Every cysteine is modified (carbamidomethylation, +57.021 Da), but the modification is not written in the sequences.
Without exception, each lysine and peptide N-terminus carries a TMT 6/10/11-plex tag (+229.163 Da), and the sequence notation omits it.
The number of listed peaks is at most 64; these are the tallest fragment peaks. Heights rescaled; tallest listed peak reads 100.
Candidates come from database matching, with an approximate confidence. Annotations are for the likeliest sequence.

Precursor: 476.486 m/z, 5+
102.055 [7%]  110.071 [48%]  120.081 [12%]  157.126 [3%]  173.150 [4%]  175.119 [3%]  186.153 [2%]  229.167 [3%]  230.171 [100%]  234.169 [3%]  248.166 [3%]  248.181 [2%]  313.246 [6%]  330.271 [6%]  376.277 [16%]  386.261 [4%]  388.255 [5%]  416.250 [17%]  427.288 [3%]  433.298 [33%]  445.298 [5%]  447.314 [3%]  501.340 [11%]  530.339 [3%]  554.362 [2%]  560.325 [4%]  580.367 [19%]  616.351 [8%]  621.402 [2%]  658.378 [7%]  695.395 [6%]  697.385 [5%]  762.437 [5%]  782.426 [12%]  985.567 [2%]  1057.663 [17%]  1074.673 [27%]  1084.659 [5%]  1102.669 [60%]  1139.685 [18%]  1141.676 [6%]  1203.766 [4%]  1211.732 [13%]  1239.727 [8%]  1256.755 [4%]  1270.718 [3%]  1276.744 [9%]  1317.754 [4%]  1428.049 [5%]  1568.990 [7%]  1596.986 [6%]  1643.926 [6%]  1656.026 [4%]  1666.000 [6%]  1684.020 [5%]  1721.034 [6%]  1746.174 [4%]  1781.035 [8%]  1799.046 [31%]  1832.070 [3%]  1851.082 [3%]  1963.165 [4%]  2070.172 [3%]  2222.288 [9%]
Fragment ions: 376.277 y1 +K, 433.298 y2 +G, 580.367 y3 +F, 695.395 y4 +D, 782.426 y5 +S, 1139.685 y6 +K, 1276.744 y7 +H, 1721.034 y9 +SK, 1963.165 y11 +IE, 416.250 b1 +W, 658.378 b3 +IE, 1102.669 b5 +SK, 1239.727 b6 +H, 1596.986 b7 +K, 1684.020 b8 +S, 1799.046 b9 +D, 1832.070 y10-H2O, 1084.659 b5-H2O, 1666.000 b8-H2O, 1781.035 b9-H2O, 388.255 a1, 501.340 a2, 1074.673 a5, 1211.732 a6, 1568.990 a7, 1656.026 a8, 427.288 int(SK-H2O), 445.298 int(SK), 560.325 int(KSD), 697.385 int(HKSD), 102.055 imm. E, 110.071 imm. H, 120.081 imm. F, 230.171 tag ion
First choice: WIESKHKSDFGK
Estimated confidence: 0.99
Elemental formula: C99[13C]16H180N22[15N]4O27
Theoretical neutral mass: 2377.3929 Da
Intensity explained: 80%
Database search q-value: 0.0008
Protein: Calreticulin (CALR, P27797)
Protein positions: 37-48
Stretches of unproven order: I2-E3, S4-K5

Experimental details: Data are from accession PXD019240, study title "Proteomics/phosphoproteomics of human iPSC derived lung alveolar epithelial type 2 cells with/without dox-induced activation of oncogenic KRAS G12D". Biological source: Homo sapiens. The sample: strain: iPSC line with NKX2-1 GFP and SFTPC tdTomato reporters; material: iPSC-derived alveolar epithelial type 2 cells; genotype: doxycycline-inducible KRAS G12D in AAVS1; extract: whole proteome; tmt mix: doxycycline vs vehicle. Cleavage enzyme: trypsin. Tandem mass spectra were obtained on Q Exactive HF-X. Note that fragments of known charge are reported as if singly charged.